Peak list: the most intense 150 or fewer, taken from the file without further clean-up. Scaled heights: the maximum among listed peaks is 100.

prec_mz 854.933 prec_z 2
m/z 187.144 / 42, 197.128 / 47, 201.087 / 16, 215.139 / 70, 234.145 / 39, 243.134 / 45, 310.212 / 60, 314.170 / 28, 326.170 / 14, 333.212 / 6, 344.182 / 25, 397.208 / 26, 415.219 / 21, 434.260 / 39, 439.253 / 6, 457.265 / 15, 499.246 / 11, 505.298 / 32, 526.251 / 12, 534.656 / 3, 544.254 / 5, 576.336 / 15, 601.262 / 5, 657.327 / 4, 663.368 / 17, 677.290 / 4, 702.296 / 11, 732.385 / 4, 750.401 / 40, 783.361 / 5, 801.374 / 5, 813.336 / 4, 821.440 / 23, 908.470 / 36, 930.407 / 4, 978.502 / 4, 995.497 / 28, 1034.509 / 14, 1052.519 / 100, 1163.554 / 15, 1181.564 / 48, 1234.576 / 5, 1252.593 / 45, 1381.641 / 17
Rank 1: LTLEAEGSSASSAATVSK (prob. 99%)
Share of listed intensity explained: 90%
Backbone bonds with an ion: 15 of 17
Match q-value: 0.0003
Protein's organism: Salmo salar
Neutral mass: 1707.851 Da
Order not fixed by the main ion series: L1-T2, S17-K18
Fragment assignments: a2 (187.144); b2-H2O (197.128); int(EA) (201.087); b2 (215.139); y2 (234.145); int(LE) (243.134); b3-H2O (310.212); int(LEA) (314.170); int(TLE-H2O) (326.170); y3 (333.212); int(TLE) (344.182); int(TLEA) (415.219); y4 (434.260); b4-H2O (439.253); b4 (457.265); y5 (505.298); y6 (576.336); y7 (663.368); y8-H2O (732.385); y8 (750.401); y9 (821.440); y10 (908.470); y11 (995.497); y12-H2O (1034.509); y12 (1052.519); y13-H2O (1163.554); y13 (1181.564); y14-H2O (1234.576); y14 (1252.593); y15 (1381.641)

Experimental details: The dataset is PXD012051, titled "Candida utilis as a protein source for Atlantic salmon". Sample species: Salmo salar. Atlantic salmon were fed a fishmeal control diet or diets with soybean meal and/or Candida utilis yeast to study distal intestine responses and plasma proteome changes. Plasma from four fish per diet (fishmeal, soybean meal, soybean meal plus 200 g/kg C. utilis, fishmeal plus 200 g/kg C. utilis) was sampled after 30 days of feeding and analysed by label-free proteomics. Digestion was done with trypsin. Spectra were acquired on Q Exactive.